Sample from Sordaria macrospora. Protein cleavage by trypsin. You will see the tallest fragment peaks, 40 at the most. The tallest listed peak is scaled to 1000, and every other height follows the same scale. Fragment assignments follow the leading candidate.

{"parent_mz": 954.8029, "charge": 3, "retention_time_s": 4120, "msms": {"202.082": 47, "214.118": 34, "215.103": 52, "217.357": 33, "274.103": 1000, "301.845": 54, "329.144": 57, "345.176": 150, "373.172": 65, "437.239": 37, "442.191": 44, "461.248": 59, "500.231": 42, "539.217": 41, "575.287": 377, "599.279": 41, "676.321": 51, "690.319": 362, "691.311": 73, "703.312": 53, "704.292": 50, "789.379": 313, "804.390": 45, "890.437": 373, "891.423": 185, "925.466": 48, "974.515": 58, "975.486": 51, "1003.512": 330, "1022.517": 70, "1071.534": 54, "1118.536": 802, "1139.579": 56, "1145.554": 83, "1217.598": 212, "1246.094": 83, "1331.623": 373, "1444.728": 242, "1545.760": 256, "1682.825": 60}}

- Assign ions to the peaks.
  461.248 [y4], 575.287 [y5 +N], 690.319 [y6 +D], 789.379 [y7 +V], 890.437 [y8 +T], 1003.512 [y9 +L], 1118.536 [y10 +D], 1217.598 [y11 +V], 1331.623 [y12 +N], 1444.728 [y13 +L], 1545.760 [y14 +T], 1682.825 [y15 +H], 1071.534 [y20^2], 274.103 [b3 +SAD], 373.172 [b4 +V], 891.423 [b9], 703.312 [b7-18], 704.292 [b7-17], 345.176 [a4], 202.082 [internal-NS], 214.118 [internal-VN], 215.103 [internal-DV], 329.144 [internal-DVN]

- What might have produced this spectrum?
  SADVNSFVATTSHTLNVDLTVDNSQAR
Confidence: 99%

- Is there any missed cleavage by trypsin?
  Zero.

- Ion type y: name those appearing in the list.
  y4, y5, y6, y7, y8, y9, y10, y11, y12, y13, y14, y15 and y20.